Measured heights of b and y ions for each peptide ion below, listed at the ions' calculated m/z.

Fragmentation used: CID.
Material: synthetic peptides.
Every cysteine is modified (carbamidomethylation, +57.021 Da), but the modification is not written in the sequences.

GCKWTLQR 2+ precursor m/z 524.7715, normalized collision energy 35
175.119 = 4 y1
218.059 = 8 b2
303.178 = 6 y2
346.154 = 7 b3
416.262 = 44 y3
496.261 = 7 y7^2+
517.309 = 47 y4
532.234 = 11 b4
633.281 = 3 b5
703.389 = 100 y5
746.365 = 3 b6
831.484 = 20 y6
874.424 = 3 b7

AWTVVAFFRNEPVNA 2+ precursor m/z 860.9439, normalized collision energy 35
359.171 = 1 b3
400.219 = 47 y4
458.240 = 3 b4
529.262 = 6 y5
539.795 = 3 b9^2+
547.275 = 1 y9^2+
557.308 = 5 b5
582.793 = 2 y10^2+
596.817 = 2 b10^2+
628.345 = 10 b6
632.328 = 3 y11^2+
643.305 = 7 y6
661.338 = 7 b11^2+
681.862 = 2 y12^2+
709.864 = 8 b12^2+
732.386 = 7 y13^2+
759.399 = 25 b13^2+
775.414 = 9 b7
799.406 = 24 y7
816.420 = 55 b14^2+
825.425 = 8 y14^2+
922.482 = 7 b8
946.474 = 19 y8
1078.583 = 14 b9
1093.542 = 20 y9
1164.580 = 21 y10
1192.626 = 7 b10
1263.648 = 7 y11
1321.669 = 100 b11
1517.790 = 9 b13

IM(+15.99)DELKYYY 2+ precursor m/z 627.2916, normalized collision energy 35
182.081 = 13 y1
261.127 = 19 b2
345.145 = 41 y2
376.154 = 10 b3
439.718 = 4 y6^2+
455.223 = 12 b7^2+
497.232 = 1 y7^2+
505.196 = 30 b4
508.208 = 14 y3
536.755 = 84 b8^2+
570.750 = 13 y8^2+
618.280 = 100 b5
636.303 = 19 y4
746.375 = 20 b6
749.387 = 20 y5
878.429 = 9 y6
909.439 = 71 b7
993.456 = 80 y7
1072.502 = 100 b8
1140.492 = 6 y8

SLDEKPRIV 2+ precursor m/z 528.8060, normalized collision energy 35
201.123 = 11 b2
306.713 = 5 y5^2+
316.150 = 20 b3
371.235 = 17 y6^2+
387.271 = 4 y3
413.725 = 13 b7^2+
428.748 = 71 y7^2+
445.193 = 14 b4
470.267 = 14 b8^2+
484.324 = 100 y4
485.290 = 38 y8^2+
573.288 = 3 b5
612.419 = 33 y5
670.341 = 1 b6
741.462 = 27 y6
826.442 = 2 b7
856.489 = 26 y7
939.526 = 1 b8

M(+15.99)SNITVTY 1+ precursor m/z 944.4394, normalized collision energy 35
349.118 = 7 b3
462.202 = 27 b4
483.245 = 1 y4
563.249 = 24 b5
596.329 = 4 y5
662.318 = 100 b6
710.372 = 8 y6
763.365 = 54 b7

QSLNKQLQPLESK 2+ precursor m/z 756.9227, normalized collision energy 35
234.145 = 10 y2
329.182 = 1 b3
351.195 = 1 y6^2+
363.187 = 7 y3
443.225 = 3 b4
470.764 = 3 b8^2+
471.766 = 4 y8^2+
476.271 = 3 y4
519.291 = 3 b9^2+
535.814 = 3 y9^2+
571.320 = 4 b5
573.324 = 100 y5
575.833 = 7 b10^2+
592.835 = 4 y10^2+
640.354 = 10 b11^2+
649.377 = 10 y11^2+
683.870 = 16 b12^2+
692.893 = 10 y12^2+
699.378 = 7 b6
701.383 = 16 y6
812.462 = 10 b7
814.467 = 17 y7
940.521 = 33 b8
942.525 = 26 y8
1070.620 = 7 y9
1150.658 = 3 b10
1184.663 = 6 y10
1279.700 = 9 b11
1297.747 = 1 y11
1366.733 = 1 b12

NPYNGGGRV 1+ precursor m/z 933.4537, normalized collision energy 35
331.209 = 2 y3
375.166 = 4 b3
388.230 = 2 y4
445.252 = 8 y5
489.209 = 9 b4
546.231 = 14 b5
559.295 = 6 y6
603.252 = 3 b6
660.274 = 9 b7
722.358 = 38 y7
816.375 = 100 b8
819.411 = 20 y8

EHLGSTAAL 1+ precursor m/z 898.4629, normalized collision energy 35
267.109 = 2 b2
380.193 = 8 b3
437.214 = 4 b4
519.277 = 3 y6
524.246 = 6 b5
625.294 = 9 b6
632.361 = 25 y7
696.331 = 51 b7
767.368 = 100 b8
769.420 = 6 y8